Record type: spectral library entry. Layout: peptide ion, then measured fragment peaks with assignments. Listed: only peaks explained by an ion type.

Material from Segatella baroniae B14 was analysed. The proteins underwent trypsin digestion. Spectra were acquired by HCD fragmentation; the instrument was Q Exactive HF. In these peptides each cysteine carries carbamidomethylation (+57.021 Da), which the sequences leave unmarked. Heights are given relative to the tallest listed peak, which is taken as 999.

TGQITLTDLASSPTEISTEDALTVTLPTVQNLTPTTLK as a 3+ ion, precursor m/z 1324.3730
1. 287.134 65 (b(3))
2. 400.220 61 (b(4))
3. 483.255 45 (b(5)-H2O)
4. 501.263 61 (b(5))
5. 559.344 275 (y(5))
6. 596.346 110 (b(6)-H2O)
7. 614.348 62 (b(6))
8. 656.873 47 (y(12)^2)
9. 657.370 53 (y(12)^2 iso1)
10. 660.395 142 (y(6))
11. 697.390 48 (b(7)-H2O)
12. 715.396 70 (b(7))
13. 773.473 70 (y(7))
14. 887.518 46 (y(8))
15. 925.489 64 (b(9)-H2O)
16. 943.510 139 (b(9))
17. 996.525 72 (b(10)-H2O)
18. 1014.547 147 (b(10))
19. 1101.581 91 (b(11))
20. 1170.591 79 (b(12)-H2O)
21. 1188.603 55 (b(12))
22. 1295.727 75 (y(12)-NH3)
23. 1312.747 999 (y(12))
24. 1425.844 109 (y(13))
25. 1515.725 46 (b(15))
26. 1516.739 55 (b(15) iso1)
27. 1526.881 285 (y(14))
28. 1527.877 300 (y(14) iso1)
29. 1625.925 80 (y(15))
30. 1628.818 92 (b(16))
31. 1726.968 80 (y(16))
Posterior probability: 99%

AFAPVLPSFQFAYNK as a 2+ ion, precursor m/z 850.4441
1. 120.081 111 (Imm-F)
2. 129.102 43 (y(1)-H2O)
3. 136.076 42 (Imm-Y)
4. 169.098 46 (internal AP)
5. 169.134 252 (internal PV-CO)
6. 191.118 142 (a(2))
7. 197.129 407 (internal PV)
8. 219.113 187 (b(2))
9. 261.155 34 (y(2))
10. 268.165 100 (internal APV)
11. 290.150 46 (b(3))
12. 310.212 175 (internal PVL)
13. 381.250 74 (internal APVL)
14. 387.198 33 (b(4))
15. 424.218 30 (y(3))
16. 458.276 35 (a(5))
17. 460.218 63 (internal PSFQ)
18. 486.272 58 (b(5))
19. 495.256 90 (y(4))
20. 551.272 78 (y(9)^2)
21. 607.288 54 (internal PSFQF)
22. 607.814 69 (y(10)^2)
23. 642.324 82 (y(5))
24. 678.326 80 (internal PSFQFA)
25. 705.873 31 (y(12)^2)
26. 770.390 50 (y(6))
27. 917.458 53 (y(7))
28. 1004.488 92 (y(8))
29. 1083.531 40 (y(9)-H2O)
30. 1084.513 62 (y(9)-NH3)
31. 1101.536 999 (y(9))
32. 1214.618 233 (y(10))
33. 1313.694 56 (y(11))
34. 1410.738 150 (y(12))
Posterior probability: 99%